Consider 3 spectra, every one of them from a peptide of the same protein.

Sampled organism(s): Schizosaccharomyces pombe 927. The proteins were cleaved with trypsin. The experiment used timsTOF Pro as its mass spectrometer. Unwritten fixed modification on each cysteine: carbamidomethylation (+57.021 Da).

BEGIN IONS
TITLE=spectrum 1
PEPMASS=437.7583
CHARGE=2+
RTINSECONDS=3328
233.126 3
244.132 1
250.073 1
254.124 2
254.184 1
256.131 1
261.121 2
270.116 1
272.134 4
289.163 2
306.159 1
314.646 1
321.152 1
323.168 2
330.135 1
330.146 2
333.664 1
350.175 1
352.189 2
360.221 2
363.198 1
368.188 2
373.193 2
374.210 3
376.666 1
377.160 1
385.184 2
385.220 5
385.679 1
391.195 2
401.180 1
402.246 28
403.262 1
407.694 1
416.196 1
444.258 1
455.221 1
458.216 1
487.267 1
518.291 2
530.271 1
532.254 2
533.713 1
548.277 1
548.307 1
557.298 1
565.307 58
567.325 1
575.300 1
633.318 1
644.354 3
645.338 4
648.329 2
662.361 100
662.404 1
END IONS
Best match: LVPYLNR [0.98]
Ions assigned:
| m/z | ion |
|---|---|
| 272.134 | y2-NH3 |
| 289.163 | y2 |
| 323.168 | y5-NH3++ |
| 374.210 | int(PYL) |
| 385.220 | y3-NH3 |
| 391.195 | int(YLN) |
| 402.246 | y3 |
| 548.277 | y4-NH3 |
| 565.307 | y4 |
| 645.338 | y5-NH3 |
| 662.361 | y5 |

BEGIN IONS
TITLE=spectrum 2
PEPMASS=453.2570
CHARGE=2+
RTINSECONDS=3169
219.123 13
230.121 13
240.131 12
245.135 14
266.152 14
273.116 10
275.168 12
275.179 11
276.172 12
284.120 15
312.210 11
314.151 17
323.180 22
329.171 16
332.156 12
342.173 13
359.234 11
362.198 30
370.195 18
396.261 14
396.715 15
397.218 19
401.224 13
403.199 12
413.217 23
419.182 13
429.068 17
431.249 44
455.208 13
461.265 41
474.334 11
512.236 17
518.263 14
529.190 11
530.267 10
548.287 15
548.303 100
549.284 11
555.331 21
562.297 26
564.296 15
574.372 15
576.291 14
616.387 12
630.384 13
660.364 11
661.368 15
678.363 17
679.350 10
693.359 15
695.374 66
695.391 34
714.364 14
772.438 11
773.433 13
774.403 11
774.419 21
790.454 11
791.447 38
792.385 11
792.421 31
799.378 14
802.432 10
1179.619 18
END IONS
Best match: LPFSVSQK [0.99]
Ions assigned:
| m/z | ion |
|---|---|
| 275.168 | y2 |
| 314.151 | int(PFS-H2O) |
| 332.156 | int(PFS) |
| 362.198 | y3 |
| 396.715 | y7++ |
| 461.265 | y4 |
| 548.303 | y5 |
| 695.374 | y6 |
| 774.419 | y7-H2O |
| 792.421 | y7 |

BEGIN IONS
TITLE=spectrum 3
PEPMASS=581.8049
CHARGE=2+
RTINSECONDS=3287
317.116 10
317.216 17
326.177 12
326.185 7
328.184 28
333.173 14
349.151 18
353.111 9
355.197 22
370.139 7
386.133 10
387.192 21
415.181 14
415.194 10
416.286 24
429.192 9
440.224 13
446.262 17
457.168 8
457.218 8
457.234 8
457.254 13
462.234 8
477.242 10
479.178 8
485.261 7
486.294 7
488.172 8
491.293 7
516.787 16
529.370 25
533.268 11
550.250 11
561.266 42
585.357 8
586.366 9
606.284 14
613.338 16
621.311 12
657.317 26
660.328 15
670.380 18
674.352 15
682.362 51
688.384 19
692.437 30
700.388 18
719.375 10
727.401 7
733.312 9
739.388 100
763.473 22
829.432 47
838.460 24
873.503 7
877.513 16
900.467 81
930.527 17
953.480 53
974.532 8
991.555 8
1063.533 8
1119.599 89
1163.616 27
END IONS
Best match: VYAEDVIEPK [0.99]
Ions assigned:
| m/z | ion |
|---|---|
| 355.197 | y3-H2O |
| 486.294 | y4 |
| 585.357 | y5 |
| 700.388 | y6 |
| 829.432 | y7 |
| 900.467 | y8 |
| 1063.533 | y9 |

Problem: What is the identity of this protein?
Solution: FAS1 domain-containing protein fsc1 (fsc1, O94439).

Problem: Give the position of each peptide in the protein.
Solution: LVPYLNR (54-60), VYAEDVIEPK (229-238), LPFSVSQK (557-564).

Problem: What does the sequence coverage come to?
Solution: covered=25; length=728 residues; coverage=3%